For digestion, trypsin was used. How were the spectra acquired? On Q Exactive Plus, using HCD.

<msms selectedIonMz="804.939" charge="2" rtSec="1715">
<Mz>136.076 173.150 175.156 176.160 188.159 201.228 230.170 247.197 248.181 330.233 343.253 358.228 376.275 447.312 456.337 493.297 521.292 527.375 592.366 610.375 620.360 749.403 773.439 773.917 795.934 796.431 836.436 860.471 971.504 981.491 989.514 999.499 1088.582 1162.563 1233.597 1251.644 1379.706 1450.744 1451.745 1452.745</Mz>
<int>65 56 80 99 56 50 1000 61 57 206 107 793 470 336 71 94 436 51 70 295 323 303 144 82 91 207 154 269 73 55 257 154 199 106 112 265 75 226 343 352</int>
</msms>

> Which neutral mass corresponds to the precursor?
1607.863 Da, which is the difference m/z − 1.00728 multiplied by 2.

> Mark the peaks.
376.275  y1
447.312  y2
610.375  y3
773.439  y4
860.471  y5
989.514  y6
1088.582  y7
1251.644  y8
358.228  b1
521.292  b2
620.360  b3
749.403  b4
836.436  b5
999.499  b6
1162.563  b7
1233.597  b8
971.504  y6-18
981.491  b6-18
330.233  a1
493.297  a2
592.366  a3
795.934  precursor-18(2+)
796.431  precursor-17(2+)
136.076  Imm-Y
230.170  intact tag

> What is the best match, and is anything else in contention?
[+229.1629]-QYVESYYAK[+229.1629]
Est. probability: 99%

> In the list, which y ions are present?
y1, y2, y3, y4, y5, y6, y7 and y8.

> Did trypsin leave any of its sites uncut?
Zero missed sites.

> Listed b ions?
b1, b2, b3, b4, b5, b6, b7 and b8.

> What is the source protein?
Pantothenate synthetase (panC, A0ABX6NH73), residues 225 to 233.